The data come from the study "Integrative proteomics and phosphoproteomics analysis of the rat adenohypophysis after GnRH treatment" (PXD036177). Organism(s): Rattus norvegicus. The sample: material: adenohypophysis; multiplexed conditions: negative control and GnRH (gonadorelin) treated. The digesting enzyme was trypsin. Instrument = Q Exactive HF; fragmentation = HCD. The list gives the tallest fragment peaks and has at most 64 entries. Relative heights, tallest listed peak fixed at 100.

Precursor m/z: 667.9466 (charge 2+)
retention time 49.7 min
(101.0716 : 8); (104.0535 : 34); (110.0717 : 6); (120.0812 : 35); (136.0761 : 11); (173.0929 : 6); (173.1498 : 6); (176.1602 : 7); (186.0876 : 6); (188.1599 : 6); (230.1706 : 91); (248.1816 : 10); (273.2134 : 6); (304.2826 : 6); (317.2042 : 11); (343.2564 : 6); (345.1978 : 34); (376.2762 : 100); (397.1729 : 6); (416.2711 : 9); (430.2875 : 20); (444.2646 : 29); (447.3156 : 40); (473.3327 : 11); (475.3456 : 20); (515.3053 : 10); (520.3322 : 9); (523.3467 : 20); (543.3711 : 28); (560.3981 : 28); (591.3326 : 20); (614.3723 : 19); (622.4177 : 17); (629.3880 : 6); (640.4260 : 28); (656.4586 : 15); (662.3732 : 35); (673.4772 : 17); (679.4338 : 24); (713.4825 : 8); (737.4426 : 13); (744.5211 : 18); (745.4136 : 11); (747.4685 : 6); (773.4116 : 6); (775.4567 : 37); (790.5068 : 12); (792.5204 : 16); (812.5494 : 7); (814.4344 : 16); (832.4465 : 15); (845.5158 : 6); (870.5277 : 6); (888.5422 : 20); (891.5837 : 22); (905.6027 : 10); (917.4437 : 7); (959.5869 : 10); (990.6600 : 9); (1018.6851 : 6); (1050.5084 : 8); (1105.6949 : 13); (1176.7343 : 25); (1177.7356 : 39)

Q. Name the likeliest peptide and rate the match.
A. [TMT6plex]-SLLIGVFK[TMT6plex]
Assignment confidence: 99%

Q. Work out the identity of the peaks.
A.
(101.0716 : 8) none; (104.0535 : 34) none; (110.0717 : 6) none; (120.0812 : 35) immonium F; (136.0761 : 11) none; (173.0929 : 6) none; (173.1498 : 6) none; (176.1602 : 7) none; (186.0876 : 6) none; (188.1599 : 6) none; (230.1706 : 91) tag ion; (248.1816 : 10) none; (273.2134 : 6) none; (304.2826 : 6) none; (317.2042 : 11) b1; (343.2564 : 6) none; (345.1978 : 34) none; (376.2762 : 100) y1; (397.1729 : 6) none; (416.2711 : 9) none; (430.2875 : 20) b2; (444.2646 : 29) none; (447.3156 : 40) none; (473.3327 : 11) none; (475.3456 : 20) none; (515.3053 : 10) none; (520.3322 : 9) none; (523.3467 : 20) y2; (543.3711 : 28) b3; (560.3981 : 28) none; (591.3326 : 20) none; (614.3723 : 19) none; (622.4177 : 17) y3; (629.3880 : 6) none; (640.4260 : 28) none; (656.4586 : 15) b4; (662.3732 : 35) none; (673.4772 : 17) none; (679.4338 : 24) y4; (713.4825 : 8) b5; (737.4426 : 13) none; (744.5211 : 18) none; (745.4136 : 11) none; (747.4685 : 6) none; (773.4116 : 6) none; (775.4567 : 37) none; (790.5068 : 12) none; (792.5204 : 16) y5; (812.5494 : 7) b6; (814.4344 : 16) none; (832.4465 : 15) none; (845.5158 : 6) none; (870.5277 : 6) none; (888.5422 : 20) none; (891.5837 : 22) none; (905.6027 : 10) y6; (917.4437 : 7) none; (959.5869 : 10) none; (990.6600 : 9) none; (1018.6851 : 6) y7; (1050.5084 : 8) none; (1105.6949 : 13) none; (1176.7343 : 25) none; (1177.7356 : 39) none
Likely interfering peptide: [TMT6plex]-DVFALIAK[TMT6plex] [z=2] - b2 444.2646, y2 447.3156, y3 560.3981, b3 591.3326, b4 662.3732, y5 744.5211, b5 775.4567, b6 888.5422, y6 891.5837, y7 990.6600